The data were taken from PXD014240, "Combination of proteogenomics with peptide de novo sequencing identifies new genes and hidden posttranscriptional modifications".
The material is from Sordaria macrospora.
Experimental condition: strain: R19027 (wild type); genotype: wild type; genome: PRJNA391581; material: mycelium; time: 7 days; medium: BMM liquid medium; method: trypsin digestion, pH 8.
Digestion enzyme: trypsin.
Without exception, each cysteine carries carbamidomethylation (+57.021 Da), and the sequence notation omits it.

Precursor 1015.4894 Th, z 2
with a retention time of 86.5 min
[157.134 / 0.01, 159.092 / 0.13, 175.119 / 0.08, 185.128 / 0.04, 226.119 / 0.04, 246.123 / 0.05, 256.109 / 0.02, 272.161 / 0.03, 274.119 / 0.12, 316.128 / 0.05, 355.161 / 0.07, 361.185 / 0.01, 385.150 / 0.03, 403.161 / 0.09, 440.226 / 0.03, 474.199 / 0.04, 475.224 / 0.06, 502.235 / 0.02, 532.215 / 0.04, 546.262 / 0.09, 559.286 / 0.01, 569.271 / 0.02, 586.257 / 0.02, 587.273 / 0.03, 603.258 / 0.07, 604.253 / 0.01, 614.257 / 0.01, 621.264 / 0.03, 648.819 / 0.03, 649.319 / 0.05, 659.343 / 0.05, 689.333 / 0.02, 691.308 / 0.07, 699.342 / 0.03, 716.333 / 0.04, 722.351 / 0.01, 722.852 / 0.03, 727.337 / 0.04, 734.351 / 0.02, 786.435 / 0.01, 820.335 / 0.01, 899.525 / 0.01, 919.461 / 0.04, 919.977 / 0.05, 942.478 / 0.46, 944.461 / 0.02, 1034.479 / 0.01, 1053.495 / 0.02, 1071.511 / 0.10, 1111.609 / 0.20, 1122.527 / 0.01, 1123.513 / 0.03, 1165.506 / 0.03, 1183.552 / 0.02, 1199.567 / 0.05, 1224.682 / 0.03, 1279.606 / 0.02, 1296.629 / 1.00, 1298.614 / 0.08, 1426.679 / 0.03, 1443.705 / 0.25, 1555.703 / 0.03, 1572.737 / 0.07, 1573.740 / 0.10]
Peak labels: 175.119 is y1, 361.185 is y3, 475.224 is y4, 546.262 is y5, 659.343 is y6, 942.478 is y8, 1071.511 is y9, 1199.567 is y10, 1296.629 is y11, 648.819 is y11++, 1443.705 is y12, 722.351 is y12++, 1572.737 is y13, 185.128 is b2, 272.161 is b3, 587.273 is b5, 734.351 is b6, 1053.495 is y9-H2O, 1279.606 is y11-NH3, 1426.679 is y12-NH3, 1555.703 is y13-NH3, 440.226 is b4-H2O, 569.271 is b5-H2O, 716.333 is b6-H2O, 157.134 is a2, 559.286 is a5, 226.119 is PQ internal, 246.123 is SW-CO internal, 256.109 is SW-H2O internal, 274.119 is SW internal, 316.128 is WE internal, 355.161 is PQE internal, 385.150 is SWE-H2O internal, 403.161 is SWE internal, 159.092 is imm. W, 1573.740 is y13 isotope
What it could be: {"ALSWEFPQEPWLANADR": "99%"}
Mods: none
Chemical formula: C94H132N24O27
Precursor error: -2.5 ppm
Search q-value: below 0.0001
From protein: alpha-glucosidase (SMACR_05780, A0A8S8ZEP9)
Taxon: Sordaria macrospora
Neutral mass: 2028.964 Da
Order not fixed by the main ion series: A1-L2, P10-W11, A15-D16